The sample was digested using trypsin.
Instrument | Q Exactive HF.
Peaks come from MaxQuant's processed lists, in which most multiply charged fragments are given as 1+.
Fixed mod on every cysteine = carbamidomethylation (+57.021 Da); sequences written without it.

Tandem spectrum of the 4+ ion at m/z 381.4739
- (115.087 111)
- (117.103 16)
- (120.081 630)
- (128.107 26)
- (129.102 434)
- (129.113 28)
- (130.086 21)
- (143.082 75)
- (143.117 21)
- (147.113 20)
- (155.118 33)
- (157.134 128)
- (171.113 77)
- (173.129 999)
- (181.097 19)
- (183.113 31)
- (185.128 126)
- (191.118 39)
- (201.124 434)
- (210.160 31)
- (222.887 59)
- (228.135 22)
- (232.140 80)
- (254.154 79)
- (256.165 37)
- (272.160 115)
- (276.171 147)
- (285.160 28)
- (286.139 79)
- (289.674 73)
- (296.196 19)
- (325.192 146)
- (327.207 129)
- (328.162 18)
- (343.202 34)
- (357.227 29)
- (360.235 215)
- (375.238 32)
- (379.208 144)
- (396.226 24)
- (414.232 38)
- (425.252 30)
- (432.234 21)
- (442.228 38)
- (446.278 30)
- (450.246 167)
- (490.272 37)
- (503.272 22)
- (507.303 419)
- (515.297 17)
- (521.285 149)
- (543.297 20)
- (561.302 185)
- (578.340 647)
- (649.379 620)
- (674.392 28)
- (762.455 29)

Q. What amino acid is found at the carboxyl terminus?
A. Lysine, written K.

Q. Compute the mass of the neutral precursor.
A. A neutral mass of 1521.866 Da follows from (m/z − 1.00728) × 4.

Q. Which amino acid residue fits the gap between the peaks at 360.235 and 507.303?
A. That is a gap of 147.068, so it matches phenylalanine (F) (residue mass 147.068).

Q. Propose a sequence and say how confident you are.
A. FKVADLSLAAFGRK - 0.99

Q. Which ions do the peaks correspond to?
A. 115.087 (internal AA-CO), 120.081 (F immonium), 129.102 (y1-H2O), 129.113 (R immonium), 130.086 (y1-NH3), 143.082 (internal AA), 143.117 (internal VA-CO), 147.113 (y1), 157.134 (internal LA-CO), 171.113 (internal VA), 173.129 (internal LS-CO), 183.113 (internal LS-H2O), 185.128 (internal LA), 201.124 (internal LS), 254.154 (y4^2), 256.165 (internal LAA), 272.160 (internal SLA), 276.171 (b2), 286.139 (internal VAD), 289.674 (y5^2), 325.192 (y6^2), 343.202 (y3-NH3), 357.227 (b3-H2O), 360.235 (y3), 375.238 (b3), 414.232 (internal KVAD), 425.252 (y8^2), 432.234 (internal AFGR), 446.278 (b4), 490.272 (y4-NH3), 507.303 (y4), 543.297 (b5-H2O), 561.302 (b5), 578.340 (y5), 649.379 (y6), 674.392 (b6), 762.455 (y7)